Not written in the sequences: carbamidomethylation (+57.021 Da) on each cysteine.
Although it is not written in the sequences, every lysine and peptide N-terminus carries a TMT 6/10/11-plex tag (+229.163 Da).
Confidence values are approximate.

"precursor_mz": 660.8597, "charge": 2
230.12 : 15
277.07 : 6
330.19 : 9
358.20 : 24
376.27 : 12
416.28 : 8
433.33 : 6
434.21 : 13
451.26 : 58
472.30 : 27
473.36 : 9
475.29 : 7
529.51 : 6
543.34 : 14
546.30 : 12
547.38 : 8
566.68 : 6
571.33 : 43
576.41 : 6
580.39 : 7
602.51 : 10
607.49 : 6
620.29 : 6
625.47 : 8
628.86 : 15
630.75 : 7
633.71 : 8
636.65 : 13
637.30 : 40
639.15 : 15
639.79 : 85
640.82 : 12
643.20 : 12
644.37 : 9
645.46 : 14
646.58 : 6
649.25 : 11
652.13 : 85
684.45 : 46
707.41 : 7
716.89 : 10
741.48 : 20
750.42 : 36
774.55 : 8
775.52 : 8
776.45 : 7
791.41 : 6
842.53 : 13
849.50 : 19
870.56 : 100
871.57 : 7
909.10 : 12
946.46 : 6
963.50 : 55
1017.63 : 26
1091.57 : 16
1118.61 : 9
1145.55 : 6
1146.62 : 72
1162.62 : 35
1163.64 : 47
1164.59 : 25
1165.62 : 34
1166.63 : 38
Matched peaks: 451.26: y3; 580.39: y4; 637.30: y5; 750.42: y6; 849.50: y7; 963.50: y8; 358.20: b1; 472.30: b2; 571.33: b3; 684.45: b4; 741.48: b5; 870.56: b6; 1017.63: b7; 1146.62: b8; 433.33: y3-18; 434.21: y3-17; 620.29: y5-17; 416.28: y7-18^2+; 946.46: y8-17; 330.19: a1; 543.34: a3; 842.53: a6; 1118.61: a8; 652.13: precursor-18^2+; 473.36: b2 isotope; 871.57: b6 isotope
Rank 1: QNVLGEFER
Confidence in the match: almost certain, 99%
Mods: only the fixed ones
Chemical formula: C55[13C]4H94N15[15N]O18
Mass error: +0.9 ppm
Bonds covered: 8 of 8
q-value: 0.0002
Protein's organism: Homo sapiens
Neutral mass: 1319.705 Da

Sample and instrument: Species: Homo sapiens. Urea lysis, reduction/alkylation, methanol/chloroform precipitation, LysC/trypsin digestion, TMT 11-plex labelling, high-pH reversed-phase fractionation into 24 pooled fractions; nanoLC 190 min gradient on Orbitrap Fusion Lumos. The sample: run type: fraction series; strain: Jurkat; material: cells; health: T-cell acute lymphoblastic leukemia cell line; time: 4 hours; tmt channels: vehicle (DMSO) x3, ALV1 1 µM, ALV2 1 µM; fraction: 9. The protease here was trypsin. Run on Orbitrap Fusion Lumos, fragmented with CID. Expect fragment mass errors of up to 0.5 m/z.